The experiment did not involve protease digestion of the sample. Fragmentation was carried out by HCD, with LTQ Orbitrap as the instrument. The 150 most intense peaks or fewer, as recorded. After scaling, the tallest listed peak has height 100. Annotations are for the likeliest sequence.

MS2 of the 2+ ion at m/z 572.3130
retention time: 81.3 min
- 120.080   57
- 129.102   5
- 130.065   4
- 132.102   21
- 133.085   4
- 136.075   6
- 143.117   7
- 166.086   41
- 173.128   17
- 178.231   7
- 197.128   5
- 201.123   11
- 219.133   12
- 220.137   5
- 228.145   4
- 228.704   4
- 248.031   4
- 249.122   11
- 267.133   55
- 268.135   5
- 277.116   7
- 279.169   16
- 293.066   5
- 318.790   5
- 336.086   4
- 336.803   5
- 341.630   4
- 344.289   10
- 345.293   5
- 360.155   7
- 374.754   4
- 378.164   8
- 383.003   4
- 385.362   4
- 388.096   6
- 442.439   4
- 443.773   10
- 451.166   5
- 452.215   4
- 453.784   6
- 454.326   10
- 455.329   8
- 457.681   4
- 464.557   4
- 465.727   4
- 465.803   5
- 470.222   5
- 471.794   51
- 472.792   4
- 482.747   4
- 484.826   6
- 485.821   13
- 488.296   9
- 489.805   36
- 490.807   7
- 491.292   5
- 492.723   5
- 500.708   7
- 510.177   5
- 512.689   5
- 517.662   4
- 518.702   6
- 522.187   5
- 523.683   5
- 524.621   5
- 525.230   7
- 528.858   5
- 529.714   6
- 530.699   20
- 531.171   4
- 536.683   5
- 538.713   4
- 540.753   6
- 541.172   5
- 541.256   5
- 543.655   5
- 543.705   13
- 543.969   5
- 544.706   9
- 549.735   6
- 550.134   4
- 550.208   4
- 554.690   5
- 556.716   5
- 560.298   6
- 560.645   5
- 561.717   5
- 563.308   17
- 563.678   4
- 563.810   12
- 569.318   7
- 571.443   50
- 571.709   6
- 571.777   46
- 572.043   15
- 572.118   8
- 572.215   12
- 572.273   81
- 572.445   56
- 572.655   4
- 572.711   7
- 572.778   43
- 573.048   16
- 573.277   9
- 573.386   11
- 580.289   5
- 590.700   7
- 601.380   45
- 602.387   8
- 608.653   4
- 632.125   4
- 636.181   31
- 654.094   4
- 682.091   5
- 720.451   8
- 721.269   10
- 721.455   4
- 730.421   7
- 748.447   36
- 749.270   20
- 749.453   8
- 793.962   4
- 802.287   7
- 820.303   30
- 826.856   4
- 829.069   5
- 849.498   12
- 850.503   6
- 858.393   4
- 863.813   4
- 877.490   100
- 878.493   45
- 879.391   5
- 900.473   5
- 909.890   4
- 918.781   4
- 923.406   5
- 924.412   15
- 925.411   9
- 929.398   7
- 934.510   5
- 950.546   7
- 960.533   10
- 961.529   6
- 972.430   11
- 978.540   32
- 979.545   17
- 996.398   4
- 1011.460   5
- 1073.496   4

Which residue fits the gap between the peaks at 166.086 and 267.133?
The gap equals 101.047 and corresponds to threonine (T), which has a residue mass of 101.048.

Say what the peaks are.
120.080: imm. F, 166.086: y1, 228.145: b2, 249.122: y2-H2O, 267.133: y2, 268.135: y2 isotope, 378.164: y3-H2O, 488.296: b4, 525.230: y4-H2O, 563.308: p-H2O++, 563.810: p-H2O++ isotope, 573.386: a5, 601.380: b5, 602.387: b5 isotope, 720.451: a6, 721.455: a6 isotope, 748.447: b6, 749.453: b6 isotope, 849.498: a7, 850.503: a7 isotope, 877.490: b7, 878.493: b7 isotope, 950.546: a8, 960.533: b8-H2O, 961.529: b8-H2O isotope, 978.540: b8, 979.545: b8 isotope

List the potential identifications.
1) ARLFIFETF 99%

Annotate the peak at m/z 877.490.
m/z 877.490 is due to b7, that is, the first 7 residues (ARLFIFE), charge 1+.

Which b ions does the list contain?
b2, b4, b5, b6, b7 and b8.

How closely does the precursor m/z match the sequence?
Error in ppm: -0.9 (calculated m/z 572.3135).

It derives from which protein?
Eukaryotic translation initiation factor 3 subunit E (EIF3E, P60228), residues 336 to 344.